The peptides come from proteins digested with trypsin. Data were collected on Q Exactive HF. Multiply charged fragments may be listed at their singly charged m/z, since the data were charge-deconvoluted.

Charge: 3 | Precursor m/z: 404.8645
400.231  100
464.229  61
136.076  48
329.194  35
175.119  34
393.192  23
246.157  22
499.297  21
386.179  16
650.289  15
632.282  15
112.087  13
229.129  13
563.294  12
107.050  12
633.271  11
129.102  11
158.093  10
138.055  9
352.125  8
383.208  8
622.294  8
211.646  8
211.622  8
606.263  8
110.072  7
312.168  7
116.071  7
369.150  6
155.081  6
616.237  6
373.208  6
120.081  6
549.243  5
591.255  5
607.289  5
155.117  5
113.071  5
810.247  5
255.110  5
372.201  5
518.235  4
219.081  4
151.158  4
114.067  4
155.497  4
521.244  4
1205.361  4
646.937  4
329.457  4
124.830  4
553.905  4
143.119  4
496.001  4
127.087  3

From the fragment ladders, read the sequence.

The 3+ precursor ion, m/z 404.8645, has neutral mass 1211.572 Da.

y series read C-terminus first; origin at water plus a proton (19.018):
y1 175.119: +156.101 = R
y2 246.157: +71.038 = A
y3 393.192: +147.035 = M(+15.99)
y4 464.229: +71.037 = A
y5 563.294: +99.065 = V
Mass difference, last y ion to MH+: 649.28 = an open gap

The b series goes from the N-terminus, and its starting value is a proton (1.007):
b? 386.179: +385.172 = an open gap
b? 549.243: +163.064 = Y
b? 650.289: +101.046 = T

These singly charged ions give only part of the sequence: [385.172 Da]YTVAM[Oxidation]AR.

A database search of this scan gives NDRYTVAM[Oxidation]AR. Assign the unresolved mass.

385.172: NDR, 385.171 by calculation
Whole peptide: calculated 1211.572 Da, measured 1211.572.

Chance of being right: 0.99
Labelled peaks:
112.087  imm. R-NH3
136.076  imm. Y
158.093  y1-NH3
175.119  y1
219.081  internal AM[Oxidation]
229.129  y2-NH3
246.157  y2
329.194  y3-CH4SO
369.150  b3-NH3
386.179  b3
393.192  y3
400.231  y4-CH4SO
464.229  y4
499.297  y5-CH4SO
521.244  a4
549.243  b4
563.294  y5
622.294  a5
632.282  b5-H2O
650.289  b5